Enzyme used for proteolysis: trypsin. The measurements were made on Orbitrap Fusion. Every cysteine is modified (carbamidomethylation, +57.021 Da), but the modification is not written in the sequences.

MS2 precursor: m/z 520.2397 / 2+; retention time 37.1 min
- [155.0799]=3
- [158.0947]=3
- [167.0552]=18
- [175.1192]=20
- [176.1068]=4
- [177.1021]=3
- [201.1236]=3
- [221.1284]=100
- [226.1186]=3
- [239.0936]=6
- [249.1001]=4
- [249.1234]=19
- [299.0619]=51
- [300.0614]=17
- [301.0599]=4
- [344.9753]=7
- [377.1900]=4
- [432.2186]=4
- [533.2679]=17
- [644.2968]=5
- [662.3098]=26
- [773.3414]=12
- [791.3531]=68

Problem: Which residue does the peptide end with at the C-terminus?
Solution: R = arginine.

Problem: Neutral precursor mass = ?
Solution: The calculation (m/z − 1.00728) × 2 returns 1038.465 Da.

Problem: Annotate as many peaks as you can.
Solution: 175.12 [y1], 432.22 [y3], 533.27 [y4], 662.31 [y5], 791.35 [y6], 249.12 [b2], 158.09 [y1-NH3], 644.30 [y5-H2O], 773.34 [y6-H2O], 221.13 [a2]

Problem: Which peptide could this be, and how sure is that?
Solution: TFEETQER, probability 0.99

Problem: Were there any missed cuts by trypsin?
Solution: Missed cleavages: none.